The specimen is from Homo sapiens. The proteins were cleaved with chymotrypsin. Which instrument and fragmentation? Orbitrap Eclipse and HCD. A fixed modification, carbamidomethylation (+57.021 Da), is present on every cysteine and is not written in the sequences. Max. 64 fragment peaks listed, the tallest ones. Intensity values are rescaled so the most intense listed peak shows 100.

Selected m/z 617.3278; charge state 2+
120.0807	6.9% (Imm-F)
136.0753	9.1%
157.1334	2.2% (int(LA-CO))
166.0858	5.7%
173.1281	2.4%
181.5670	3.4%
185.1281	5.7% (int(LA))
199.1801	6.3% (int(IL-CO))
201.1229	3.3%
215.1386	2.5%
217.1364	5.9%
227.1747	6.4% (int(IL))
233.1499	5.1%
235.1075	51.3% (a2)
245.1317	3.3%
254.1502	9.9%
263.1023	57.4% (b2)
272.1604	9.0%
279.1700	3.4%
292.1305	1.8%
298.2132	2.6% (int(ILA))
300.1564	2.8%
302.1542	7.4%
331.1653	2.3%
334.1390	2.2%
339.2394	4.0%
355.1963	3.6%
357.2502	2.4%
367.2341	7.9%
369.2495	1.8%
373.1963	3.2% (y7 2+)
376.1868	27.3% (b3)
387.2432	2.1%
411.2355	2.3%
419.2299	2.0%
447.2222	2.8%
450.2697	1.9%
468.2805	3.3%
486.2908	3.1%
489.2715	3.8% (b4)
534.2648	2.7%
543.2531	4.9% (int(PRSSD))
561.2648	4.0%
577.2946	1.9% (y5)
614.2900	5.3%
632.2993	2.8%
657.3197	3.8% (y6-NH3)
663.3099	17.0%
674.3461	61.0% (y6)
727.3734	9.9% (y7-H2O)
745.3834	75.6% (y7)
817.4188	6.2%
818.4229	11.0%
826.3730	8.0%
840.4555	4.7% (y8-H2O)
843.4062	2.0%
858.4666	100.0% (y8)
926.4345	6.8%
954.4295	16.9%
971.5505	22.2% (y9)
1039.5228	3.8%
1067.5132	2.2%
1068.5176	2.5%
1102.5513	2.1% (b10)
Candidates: {"DFILAPRSSDL": "99%"}
Molecular formula: C55H88N14O18
Monoisotopic mass: 1232.6401 Da
Precursor error: +0.8 ppm
Backbone bonds with an ion: 6 of 10
Protein: Aquaporin-1 (AQP1, P29972)
Taxon: Homo sapiens
Measured neutral mass: 1232.641 Da